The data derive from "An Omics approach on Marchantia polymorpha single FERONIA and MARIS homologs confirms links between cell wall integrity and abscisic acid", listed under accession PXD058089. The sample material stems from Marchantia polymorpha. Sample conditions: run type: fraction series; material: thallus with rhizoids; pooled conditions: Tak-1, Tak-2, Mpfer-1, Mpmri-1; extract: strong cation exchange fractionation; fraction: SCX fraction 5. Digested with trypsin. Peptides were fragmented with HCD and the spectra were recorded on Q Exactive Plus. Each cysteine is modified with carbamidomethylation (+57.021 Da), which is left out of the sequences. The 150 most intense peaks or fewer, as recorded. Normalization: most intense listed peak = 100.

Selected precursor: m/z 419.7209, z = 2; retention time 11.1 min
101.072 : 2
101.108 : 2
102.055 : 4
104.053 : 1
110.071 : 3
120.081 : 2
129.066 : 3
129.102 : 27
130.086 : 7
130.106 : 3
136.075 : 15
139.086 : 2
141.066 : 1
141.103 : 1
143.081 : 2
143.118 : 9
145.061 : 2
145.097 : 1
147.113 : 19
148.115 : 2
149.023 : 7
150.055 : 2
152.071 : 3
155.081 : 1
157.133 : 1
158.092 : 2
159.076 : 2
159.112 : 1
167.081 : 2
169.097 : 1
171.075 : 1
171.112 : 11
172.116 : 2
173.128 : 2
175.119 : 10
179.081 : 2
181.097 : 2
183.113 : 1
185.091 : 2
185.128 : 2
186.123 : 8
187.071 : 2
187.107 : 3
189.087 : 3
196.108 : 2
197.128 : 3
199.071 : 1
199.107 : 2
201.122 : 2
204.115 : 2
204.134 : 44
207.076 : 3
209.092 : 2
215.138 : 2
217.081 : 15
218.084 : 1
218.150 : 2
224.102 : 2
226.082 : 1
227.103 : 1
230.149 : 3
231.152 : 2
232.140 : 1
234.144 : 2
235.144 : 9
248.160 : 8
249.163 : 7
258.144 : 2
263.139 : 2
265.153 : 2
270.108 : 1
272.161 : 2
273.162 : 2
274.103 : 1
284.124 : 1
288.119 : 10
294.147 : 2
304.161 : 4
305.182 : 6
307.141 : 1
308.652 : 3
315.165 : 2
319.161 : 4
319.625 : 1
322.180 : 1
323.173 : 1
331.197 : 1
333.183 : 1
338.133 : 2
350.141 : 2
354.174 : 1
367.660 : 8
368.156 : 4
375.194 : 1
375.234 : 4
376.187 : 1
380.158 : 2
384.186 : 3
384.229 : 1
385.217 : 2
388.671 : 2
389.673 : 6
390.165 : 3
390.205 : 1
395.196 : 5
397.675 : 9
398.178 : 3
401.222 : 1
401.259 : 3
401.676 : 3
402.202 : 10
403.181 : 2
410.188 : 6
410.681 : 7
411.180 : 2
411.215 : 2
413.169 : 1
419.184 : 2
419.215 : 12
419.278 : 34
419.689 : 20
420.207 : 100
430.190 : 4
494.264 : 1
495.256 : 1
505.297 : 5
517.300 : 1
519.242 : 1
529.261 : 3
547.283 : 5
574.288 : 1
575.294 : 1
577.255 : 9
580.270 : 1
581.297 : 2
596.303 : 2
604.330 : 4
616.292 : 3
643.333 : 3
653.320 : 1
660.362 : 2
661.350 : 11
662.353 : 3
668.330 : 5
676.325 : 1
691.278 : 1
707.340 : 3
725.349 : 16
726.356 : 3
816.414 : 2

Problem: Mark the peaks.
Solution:
- imm(K), 101.11
- imm(M), 104.05
- y1-H2O, 129.10
- y1-NH3, 130.09
- y1-H2O M+1, 130.11
- a2, 143.12
- y1, 147.11
- y1 M+1, 148.12
- b2, 171.11
- b2 M+1, 172.12
- a3, 230.15
- b3, 258.14
- y2, 294.15
- y3-CH4SO, 331.20
- y7-H2O^2, 354.17
- y3, 395.20
- y4, 494.26
- y5-CH4SO, 517.30
- y5, 581.30
- y6-CH4SO, 604.33
- y7-CH4SO, 661.35
- y7-CH4SO M+1, 662.35
- y6, 668.33
- y7-H2O, 707.34
- y7, 725.35
- y7 M+1, 726.36

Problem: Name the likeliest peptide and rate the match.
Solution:
* IGSSVTM(ox)K, probability 99%

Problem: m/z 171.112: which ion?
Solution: Ion b2 is the peak at m/z 171.112: the first 2 residues (IG), charge 1+.

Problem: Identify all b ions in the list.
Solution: b2 and b3.

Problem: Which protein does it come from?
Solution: Arf-GAP domain-containing protein (AXG93_868s1060, A0A176VJY6), residues 136 to 143 (other genes whose proteins hold it: 1).

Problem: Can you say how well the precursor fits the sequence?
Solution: The calculated m/z is 419.7206, so the error is +0.8 ppm.